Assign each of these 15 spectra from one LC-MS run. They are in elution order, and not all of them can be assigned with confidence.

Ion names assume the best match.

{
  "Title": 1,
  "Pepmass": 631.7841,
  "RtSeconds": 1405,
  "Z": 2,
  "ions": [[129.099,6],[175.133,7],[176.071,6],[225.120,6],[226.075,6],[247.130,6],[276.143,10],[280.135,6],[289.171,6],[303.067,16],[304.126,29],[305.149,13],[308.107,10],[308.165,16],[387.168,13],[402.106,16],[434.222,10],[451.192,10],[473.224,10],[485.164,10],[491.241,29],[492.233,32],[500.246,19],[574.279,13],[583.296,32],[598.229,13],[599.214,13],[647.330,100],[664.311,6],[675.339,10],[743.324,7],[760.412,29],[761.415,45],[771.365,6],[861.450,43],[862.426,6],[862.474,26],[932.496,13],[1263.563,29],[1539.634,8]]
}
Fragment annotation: 434.22 = y4 | 491.24 = y5 | 647.33 = y7 | 760.41 = y8 | 932.50 = y10 | 402.11 = b3 | 304.13 = b3-H3PO4 | 598.23 = b5-H2O
Assignment: S(ph)YATLGVGGMAR, probability 0.95
Calculated mass: 1261.5526 Da
Intensity explained: 35%
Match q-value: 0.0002
Order taken from the database: S1-Y2, G6-V7, G9-R12

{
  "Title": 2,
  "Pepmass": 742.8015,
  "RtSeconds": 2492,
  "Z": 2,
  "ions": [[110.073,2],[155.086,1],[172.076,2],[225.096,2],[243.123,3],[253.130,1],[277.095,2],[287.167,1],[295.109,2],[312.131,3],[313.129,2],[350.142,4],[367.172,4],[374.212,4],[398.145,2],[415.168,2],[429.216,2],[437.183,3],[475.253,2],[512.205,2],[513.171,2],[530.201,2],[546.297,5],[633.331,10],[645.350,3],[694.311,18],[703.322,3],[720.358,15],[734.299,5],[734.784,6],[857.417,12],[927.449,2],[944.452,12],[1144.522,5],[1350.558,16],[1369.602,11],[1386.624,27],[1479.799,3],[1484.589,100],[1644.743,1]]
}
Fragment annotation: 374.21 = y4 | 475.25 = y5 | 546.30 = y6 | 633.33 = y7 | 720.36 = y8 | 857.42 = y9 | 429.22 = y9^2 | 944.45 = y10 | 703.32 = y8-NH3 | 1144.52 = y12-H3PO4 | 225.10 = b3-H2O | 312.13 = b4-H3PO4 | 530.20 = b6-H3PO4 | 1484.59 = precursor | 110.07 = immonium H
Assignment: NGAS(ph)MSHSSATAGAR, probability 0.98
Calculated mass: 1483.5875 Da
Intensity explained: 58%
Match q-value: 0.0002
Order taken from the database: N1-M5, A12-R15

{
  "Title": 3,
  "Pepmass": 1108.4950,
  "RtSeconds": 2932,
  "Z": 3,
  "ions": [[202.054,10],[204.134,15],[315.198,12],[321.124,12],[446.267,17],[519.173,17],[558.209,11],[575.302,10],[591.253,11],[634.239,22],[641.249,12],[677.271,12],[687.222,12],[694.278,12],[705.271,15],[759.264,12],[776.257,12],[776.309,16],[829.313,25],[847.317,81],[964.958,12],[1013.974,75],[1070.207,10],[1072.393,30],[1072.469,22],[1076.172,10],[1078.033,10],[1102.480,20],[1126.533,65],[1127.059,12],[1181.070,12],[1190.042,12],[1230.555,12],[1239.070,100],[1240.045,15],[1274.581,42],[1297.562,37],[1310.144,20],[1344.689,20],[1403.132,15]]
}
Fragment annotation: 204.13 = y2 | 446.27 = y4 | 575.30 = y5 | 1344.69 = y12 | 1013.97 = y18^2 | 1126.53 = y21^2 | 1239.07 = y23^2 | 1274.58 = y24^2 | 1403.13 = y27^2 | 847.32 = b9 | 1297.56 = b14 | 1230.56 = y23-NH3^2 | 641.25 = b7-CH4SO | 759.26 = b8-NH3 | 829.31 = b9-H2O | 1102.48 = precursor-H2O^3
Assignment: AM(ox)DGQDAAAPQPGAPPHPSS(ph)PLTQQAMELEGK, probability 0.65 / AM(ox)DGQDAAAPQPGAPPHPS(ph)SPLTQQAMELEGK, probability 0.20 / another sequence or form, probability 0.15
Too few site-determining ions to place the modification firmly.

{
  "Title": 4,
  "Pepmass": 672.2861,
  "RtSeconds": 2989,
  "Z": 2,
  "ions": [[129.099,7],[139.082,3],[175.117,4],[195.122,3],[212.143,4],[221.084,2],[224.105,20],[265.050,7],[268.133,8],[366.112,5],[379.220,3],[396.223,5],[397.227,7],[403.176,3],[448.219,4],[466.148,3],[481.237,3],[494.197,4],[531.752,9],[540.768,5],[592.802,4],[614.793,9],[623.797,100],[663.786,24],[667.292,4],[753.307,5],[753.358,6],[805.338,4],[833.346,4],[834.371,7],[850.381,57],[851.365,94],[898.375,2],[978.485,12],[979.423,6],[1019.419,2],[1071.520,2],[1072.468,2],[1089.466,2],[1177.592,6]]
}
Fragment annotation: 175.12 = y1 | 448.22 = y4 | 753.31 = y7 | 850.38 = y8 | 978.49 = y9 | 366.11 = b3 | 494.20 = b4 | 833.35 = y8-NH3 | 481.24 = y9-NH3^2 | 531.75 = y10-NH3^2 | 268.13 = b3-H3PO4 | 396.22 = b4-H3PO4 | 663.79 = precursor-NH3^2
Assignment: S(ph)PTKPSMSGSER, probability 0.85 / another sequence or form, probability 0.15
Calculated mass: 1342.5588 Da
Intensity explained: 31%
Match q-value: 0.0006
Order taken from the database: S1-T3, S6-S8, G9-E11

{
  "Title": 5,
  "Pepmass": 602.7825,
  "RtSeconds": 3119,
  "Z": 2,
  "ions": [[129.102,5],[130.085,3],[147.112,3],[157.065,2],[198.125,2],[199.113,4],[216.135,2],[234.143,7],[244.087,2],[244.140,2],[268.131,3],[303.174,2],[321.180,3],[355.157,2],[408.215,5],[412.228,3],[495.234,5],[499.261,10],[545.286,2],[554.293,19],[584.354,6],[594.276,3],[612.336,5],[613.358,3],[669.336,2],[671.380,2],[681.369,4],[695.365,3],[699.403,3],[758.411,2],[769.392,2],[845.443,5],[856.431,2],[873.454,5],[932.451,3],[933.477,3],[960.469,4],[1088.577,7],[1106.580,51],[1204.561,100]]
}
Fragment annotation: 147.11 = y1 | 234.14 = y2 | 321.18 = y3 | 408.22 = y4 | 495.23 = y5 | 695.37 = y7 | 244.14 = b2 | 129.10 = y1-H2O | 130.09 = y1-NH3 | 216.14 = y2-H2O | 412.23 = b4-H3PO4 | 499.26 = b5-H3PO4 | 612.34 = b6-H3PO4 | 873.45 = b9-H3PO4 | 960.47 = b10-H3PO4 | 594.28 = precursor-NH3^2 | 1204.56 = precursor
Assignment: RSVS(ph)SLSSSSK, probability 0.85 / RSVSS(ph)LSSSSK, probability 0.10
Too few site-determining ions to place the modification firmly.
Calculated mass: 1203.5496 Da
Intensity explained: 56%
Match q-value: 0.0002
Order taken from the database: R1-S2, V3-S4, S5-L6

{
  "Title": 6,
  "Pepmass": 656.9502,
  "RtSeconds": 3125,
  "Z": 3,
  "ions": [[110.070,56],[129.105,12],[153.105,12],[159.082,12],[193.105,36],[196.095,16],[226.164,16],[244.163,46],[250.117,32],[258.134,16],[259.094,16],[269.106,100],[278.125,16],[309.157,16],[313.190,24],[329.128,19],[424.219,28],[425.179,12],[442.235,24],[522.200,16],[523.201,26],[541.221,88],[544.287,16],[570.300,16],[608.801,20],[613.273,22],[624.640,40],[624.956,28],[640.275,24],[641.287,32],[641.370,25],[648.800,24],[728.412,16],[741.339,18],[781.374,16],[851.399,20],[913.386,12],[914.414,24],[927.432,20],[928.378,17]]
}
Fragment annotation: 244.16 = y2 | 913.39 = y8 | 269.11 = b2 | 541.22 = b5 | 640.28 = b6 | 741.34 = b7 | 313.19 = y3-H3PO4 | 442.24 = y4-H3PO4 | 522.20 = y4-H2O | 641.37 = y6-H3PO4 | 523.20 = b5-H2O | 110.07 = immonium H
Assignment: HMTNGVTGEESSAKES(ph)PK, probability 0.95
Calculated mass: 1967.8296 Da
Intensity explained: 45%
Order taken from the database: H1-M2, T3-G5, G8-E10, S11-S16, P17-K18

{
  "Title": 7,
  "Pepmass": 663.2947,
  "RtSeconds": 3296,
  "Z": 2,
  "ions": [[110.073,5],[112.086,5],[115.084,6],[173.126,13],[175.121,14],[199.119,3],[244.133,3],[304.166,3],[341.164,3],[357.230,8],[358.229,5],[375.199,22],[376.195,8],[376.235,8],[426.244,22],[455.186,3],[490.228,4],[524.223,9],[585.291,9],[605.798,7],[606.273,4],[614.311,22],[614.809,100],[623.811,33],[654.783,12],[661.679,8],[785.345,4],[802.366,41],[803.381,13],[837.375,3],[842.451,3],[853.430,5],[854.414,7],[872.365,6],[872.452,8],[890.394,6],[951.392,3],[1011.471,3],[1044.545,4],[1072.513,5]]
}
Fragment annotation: 175.12 = y1 | 304.17 = y2 | 375.20 = y3 | 490.23 = y4 | 802.37 = y7 | 357.23 = b3 | 524.22 = b4 | 951.39 = b8 | 785.35 = y7-NH3 | 426.24 = b4-H3PO4 | 853.43 = b8-H3PO4 | 173.13 = a2 | 614.31 = precursor-H3PO4^2 | 654.78 = precursor-NH3^2 | 112.09 = immonium R-NH3
Assignment: SLRS(ph)PTNDAER, probability 0.98
Calculated mass: 1324.5773 Da
Intensity explained: 42%
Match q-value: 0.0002
Order taken from the database: S1-R3, P5-N7

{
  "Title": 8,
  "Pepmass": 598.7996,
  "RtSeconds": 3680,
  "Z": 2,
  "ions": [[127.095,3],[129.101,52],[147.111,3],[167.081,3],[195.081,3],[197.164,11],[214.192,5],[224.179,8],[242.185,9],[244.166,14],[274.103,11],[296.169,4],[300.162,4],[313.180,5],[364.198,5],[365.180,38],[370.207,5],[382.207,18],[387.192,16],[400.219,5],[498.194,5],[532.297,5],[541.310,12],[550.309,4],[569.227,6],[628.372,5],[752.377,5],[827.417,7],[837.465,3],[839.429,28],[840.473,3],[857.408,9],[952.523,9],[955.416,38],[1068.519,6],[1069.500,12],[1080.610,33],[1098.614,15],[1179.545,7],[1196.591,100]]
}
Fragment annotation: 147.11 = y1 | 244.17 = y2 | 498.19 = y4 | 569.23 = y5 | 955.42 = y9 | 242.19 = b2 | 628.37 = b6 | 129.10 = y1-H2O | 400.22 = y4-H3PO4 | 224.18 = b2-H2O | 952.52 = b10-H3PO4 | 214.19 = a2 | 1196.59 = precursor | 274.10 = int SGE
Assignment: KISGELASS(ph)PK, probability 0.75 / KISGELAS(ph)SPK, probability 0.20
Too few site-determining ions to place the modification firmly.

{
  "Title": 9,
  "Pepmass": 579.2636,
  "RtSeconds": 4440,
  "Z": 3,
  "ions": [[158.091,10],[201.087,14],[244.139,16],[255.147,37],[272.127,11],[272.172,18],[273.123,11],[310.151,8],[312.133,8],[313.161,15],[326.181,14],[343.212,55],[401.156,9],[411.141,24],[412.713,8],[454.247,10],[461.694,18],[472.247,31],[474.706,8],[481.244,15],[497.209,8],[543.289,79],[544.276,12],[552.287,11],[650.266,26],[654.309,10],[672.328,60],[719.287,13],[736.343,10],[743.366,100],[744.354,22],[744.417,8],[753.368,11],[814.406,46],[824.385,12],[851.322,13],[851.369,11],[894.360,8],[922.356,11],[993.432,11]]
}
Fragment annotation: 272.17 = y2 | 343.21 = y3 | 472.25 = y4 | 543.29 = y5 | 672.33 = y6 | 743.37 = y7 | 814.41 = y8 | 244.14 = b2 | 411.14 = b3 | 650.27 = b6 | 461.69 = b9^2 | 993.43 = b10 | 497.21 = b10^2 | 158.09 = y1-NH3 | 255.15 = y2-NH3 | 326.18 = y3-NH3 | 454.25 = y4-H2O | 654.31 = y6-H2O | 313.16 = b3-H3PO4 | 481.24 = b5-H3PO4 | 552.29 = b6-H3PO4 | 719.29 = b7-H2O | 753.37 = b8-H3PO4 | 824.39 = b9-H3PO4 | 201.09 = int AE
Assignment: SRS(ph)PAASNAAAEAEAPR, probability 0.95
Calculated mass: 1734.7686 Da
Intensity explained: 81%
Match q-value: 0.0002
Order taken from the database: S1-R2, P4-A6, S7-A9, P16-R17

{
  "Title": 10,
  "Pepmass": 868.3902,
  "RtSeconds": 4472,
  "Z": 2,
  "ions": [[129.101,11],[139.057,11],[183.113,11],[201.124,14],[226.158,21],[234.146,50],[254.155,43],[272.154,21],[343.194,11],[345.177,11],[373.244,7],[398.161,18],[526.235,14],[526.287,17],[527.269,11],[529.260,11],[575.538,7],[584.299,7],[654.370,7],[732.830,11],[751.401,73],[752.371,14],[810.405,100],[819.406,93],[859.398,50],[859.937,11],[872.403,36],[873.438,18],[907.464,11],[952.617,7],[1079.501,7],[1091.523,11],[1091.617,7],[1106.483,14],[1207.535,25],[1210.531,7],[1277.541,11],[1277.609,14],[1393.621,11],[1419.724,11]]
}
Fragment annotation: 234.15 = y2 | 751.40 = y6 | 1106.48 = y9 | 1207.54 = y10 | 732.83 = y13^2 | 201.12 = b2 | 343.19 = b4 | 529.26 = b6 | 1210.53 = b12 | 129.10 = y1-H2O | 345.18 = y3-H2O | 907.46 = y8-H3PO4 | 183.11 = b2-H2O | 254.16 = b3-H2O | 819.41 = precursor-H3PO4^2 | 859.40 = precursor-H2O^2
Assignment: LSAAGETTSS(ph)PKYESK, probability 0.90 / LSAAGETTS(ph)SPKYESK, probability 0.10
Too few site-determining ions to place the modification firmly.
Calculated mass: 1734.7713 Da
Intensity explained: 53%
Order taken from the database: L1-S2, G5-E6, T8-S10, P11-K12, Y13-E14, S15-K16

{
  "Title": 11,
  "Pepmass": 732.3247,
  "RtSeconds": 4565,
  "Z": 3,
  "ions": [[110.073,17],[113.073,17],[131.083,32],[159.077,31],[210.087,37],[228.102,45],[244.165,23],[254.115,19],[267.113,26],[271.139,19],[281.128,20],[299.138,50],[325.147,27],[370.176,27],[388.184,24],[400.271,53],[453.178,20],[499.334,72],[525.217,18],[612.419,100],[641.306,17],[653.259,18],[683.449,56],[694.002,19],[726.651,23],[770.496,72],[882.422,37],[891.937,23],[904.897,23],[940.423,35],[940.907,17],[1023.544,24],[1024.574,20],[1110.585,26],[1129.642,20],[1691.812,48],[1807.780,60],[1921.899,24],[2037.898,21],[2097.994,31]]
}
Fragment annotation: 244.17 = y2 | 400.27 = y3 | 499.33 = y4 | 612.42 = y5 | 683.45 = y6 | 770.50 = y7 | 1807.78 = y16 | 159.08 = b2 | 388.18 = b5 | 228.10 = b3-H2O | 299.14 = b4-H2O | 370.18 = b5-H2O | 131.08 = a2 | 726.65 = precursor-NH3^3 | 110.07 = immonium H
Assignment: GTSAAGEEHES(ph)SSDSALVRPK, probability 0.30 / GTSAAGEEHESS(ph)SDSALVRPK, probability 0.30 / GTSAAGEEHESSS(ph)DSALVRPK, probability 0.20 / GTS(ph)AAGEEHESSSDSALVRPK, probability 0.10
Too few site-determining ions to place the modification firmly.

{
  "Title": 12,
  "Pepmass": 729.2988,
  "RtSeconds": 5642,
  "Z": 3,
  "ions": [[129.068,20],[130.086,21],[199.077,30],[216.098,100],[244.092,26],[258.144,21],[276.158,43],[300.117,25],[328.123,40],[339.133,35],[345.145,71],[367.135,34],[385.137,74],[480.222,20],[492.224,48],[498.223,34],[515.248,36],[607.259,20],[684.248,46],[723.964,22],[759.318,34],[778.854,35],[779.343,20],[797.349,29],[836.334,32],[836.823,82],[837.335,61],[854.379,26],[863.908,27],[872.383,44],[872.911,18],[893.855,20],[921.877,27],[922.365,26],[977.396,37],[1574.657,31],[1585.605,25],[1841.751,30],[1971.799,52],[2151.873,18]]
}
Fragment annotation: 276.16 = y2 | 492.22 = y4 | 607.26 = y5 | 836.33 = y15^2 | 1841.75 = y17 | 216.10 = b2 | 345.15 = b3 | 515.25 = b5 | 130.09 = y1-NH3 | 258.14 = y2-H2O | 339.13 = y6-NH3^2 | 872.38 = y17-H3PO4^2 | 977.40 = y18-NH3^2 | 385.14 = b4-NH3 | 498.22 = b5-NH3 | 129.07 = int GA | 244.09 = int NE
Assignment: TNEGLSGADSHEIT(ph)SDSEEK, probability 0.40 / TNEGLSGADSHEITS(ph)DSEEK, probability 0.30 / TNEGLSGADS(ph)HEITSDSEEK, probability 0.10 / TNEGLS(ph)GADSHEITSDSEEK, probability 0.05
Too few site-determining ions to place the modification firmly.

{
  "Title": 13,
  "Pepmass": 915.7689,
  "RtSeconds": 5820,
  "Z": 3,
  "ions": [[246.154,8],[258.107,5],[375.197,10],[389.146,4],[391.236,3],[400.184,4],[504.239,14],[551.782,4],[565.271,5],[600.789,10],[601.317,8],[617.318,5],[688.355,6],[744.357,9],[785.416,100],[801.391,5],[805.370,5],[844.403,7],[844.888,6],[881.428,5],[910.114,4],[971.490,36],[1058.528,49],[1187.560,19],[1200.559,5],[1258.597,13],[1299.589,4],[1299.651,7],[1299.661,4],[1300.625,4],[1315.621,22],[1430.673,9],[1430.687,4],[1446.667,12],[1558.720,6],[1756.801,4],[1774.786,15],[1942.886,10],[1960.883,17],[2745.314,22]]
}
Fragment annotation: 246.15 = y2 | 375.20 = y3 | 504.24 = y4 | 617.32 = y5 | 688.36 = y6 | 785.42 = y7 | 971.49 = y8 | 1058.53 = y9 | 1187.56 = y10 | 1258.60 = y11 | 1315.62 = y12 | 1446.67 = y13 | 801.39 = b7 | 565.27 = b11^2 | 1200.56 = b12 | 600.79 = b12^2 | 1299.65 = b13 | 1430.67 = b14 | 744.36 = b15^2 | 1558.72 = b16 | 844.40 = b17^2 | 1774.79 = b18 | 1960.88 = b19 | 1756.80 = b18-H2O | 1942.89 = b19-H2O | 258.11 = int AGE | 389.15 = int MGAE
Assignment: KTT(ph)PPPVAGEAAVMGAESWPALEEAR, probability 0.75 / KT(ph)TPPPVAGEAAVMGAESWPALEEAR, probability 0.25
Too few site-determining ions to place the modification firmly.

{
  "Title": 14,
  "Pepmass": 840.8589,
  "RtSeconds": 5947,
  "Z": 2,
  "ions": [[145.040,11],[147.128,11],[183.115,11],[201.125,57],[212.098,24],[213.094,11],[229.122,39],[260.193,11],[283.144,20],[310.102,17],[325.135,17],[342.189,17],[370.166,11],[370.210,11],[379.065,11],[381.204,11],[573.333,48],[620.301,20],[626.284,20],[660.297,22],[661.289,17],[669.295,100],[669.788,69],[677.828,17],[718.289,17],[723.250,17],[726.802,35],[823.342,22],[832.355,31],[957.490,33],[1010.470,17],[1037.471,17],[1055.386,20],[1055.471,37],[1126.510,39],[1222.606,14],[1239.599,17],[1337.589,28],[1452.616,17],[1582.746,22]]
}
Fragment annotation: 260.19 = y2 | 573.33 = y5 | 1055.47 = y9 | 1126.51 = y10 | 1337.59 = y12 | 669.30 = y12^2 | 1452.62 = y13 | 726.80 = y13^2 | 229.12 = b2 | 626.28 = b6 | 957.49 = y9-H3PO4 | 1239.60 = y12-H3PO4 | 620.30 = y12-H3PO4^2 | 660.30 = y12-H2O^2 | 677.83 = y13-H3PO4^2 | 718.29 = y13-NH3^2 | 201.13 = a2 | 832.36 = precursor-NH3^2 | 283.14 = int PNA
Assignment: DIDPNASNNS(ph)PDTLK, probability 0.65 / DIDPNAS(ph)NNSPDTLK, probability 0.25
Too few site-determining ions to place the modification firmly.

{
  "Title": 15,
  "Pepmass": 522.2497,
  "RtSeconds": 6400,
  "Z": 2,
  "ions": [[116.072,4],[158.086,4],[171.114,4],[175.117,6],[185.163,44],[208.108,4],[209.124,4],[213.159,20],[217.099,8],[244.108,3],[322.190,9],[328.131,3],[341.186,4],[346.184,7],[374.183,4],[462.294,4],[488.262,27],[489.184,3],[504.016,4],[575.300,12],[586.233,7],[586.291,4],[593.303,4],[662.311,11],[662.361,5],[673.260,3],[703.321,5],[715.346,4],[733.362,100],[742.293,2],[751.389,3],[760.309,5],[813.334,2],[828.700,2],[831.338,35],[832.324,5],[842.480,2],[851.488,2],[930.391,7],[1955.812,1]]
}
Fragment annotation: 175.12 = y1 | 322.19 = y2 | 489.18 = y3 | 586.23 = y4 | 673.26 = y5 | 760.31 = y6 | 831.34 = y7 | 930.39 = y8 | 213.16 = b2 | 488.26 = y4-H3PO4 | 575.30 = y5-H3PO4 | 328.13 = y5-H2O^2 | 742.29 = y6-H2O | 733.36 = y7-H3PO4 | 813.33 = y7-H2O | 185.16 = a2 | 171.11 = int VA
Assignment: LVASSPS(ph)FR, probability 0.99
Calculated mass: 1042.4849 Da
Intensity explained: 75%
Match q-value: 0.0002
Order taken from the database: none

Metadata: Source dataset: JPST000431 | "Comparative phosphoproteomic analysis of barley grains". Experimental condition: organism: Hordeum vulgare; material: seed embryo; extract: phosphopeptide enrichment (HAMMOC). Proteolysis: trypsin. Instrument of acquisition: TripleTOF 5600.